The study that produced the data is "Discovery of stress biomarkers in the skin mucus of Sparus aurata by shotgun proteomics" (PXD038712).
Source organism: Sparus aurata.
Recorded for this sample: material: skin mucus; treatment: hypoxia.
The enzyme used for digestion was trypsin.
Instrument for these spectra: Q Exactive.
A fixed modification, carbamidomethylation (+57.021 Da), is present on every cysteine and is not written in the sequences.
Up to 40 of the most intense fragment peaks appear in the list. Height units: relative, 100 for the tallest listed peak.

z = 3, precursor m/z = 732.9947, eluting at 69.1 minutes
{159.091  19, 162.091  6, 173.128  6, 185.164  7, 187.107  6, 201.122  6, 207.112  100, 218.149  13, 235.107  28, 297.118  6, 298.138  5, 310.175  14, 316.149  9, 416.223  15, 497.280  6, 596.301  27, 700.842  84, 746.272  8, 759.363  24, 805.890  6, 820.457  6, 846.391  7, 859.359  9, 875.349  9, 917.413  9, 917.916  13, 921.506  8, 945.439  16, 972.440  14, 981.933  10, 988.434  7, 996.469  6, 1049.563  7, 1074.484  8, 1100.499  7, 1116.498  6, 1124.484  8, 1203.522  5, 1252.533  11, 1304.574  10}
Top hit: SFEGQTDKTEEWYGTQYK
Probability correct: 99%
Runners-up: none found
Chemical formula: C98H137N23O35 | Precursor mass error: -1.1 ppm | Share of listed intensity explained: 52% | Backbone bonds with an ion: 9 of 17 | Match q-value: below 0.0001 | Protein match: Insulin-degrading enzyme (IDE, A0A671UB15) | Residues the ladder does not order: S1-F2, G4-K8, G14-Q16, Y17-K18
Fragment annotation:
310.175 → y2
596.301 → y5
759.363 → y6
945.439 → y7
1074.484 → y8
1203.522 → y9
1304.574 → y10
917.413 → y15 2+
981.933 → y16 2+
235.107 → b2
1252.533 → b11
207.112 → a2
159.091 → imm. W
917.916 → y15 2+ M+1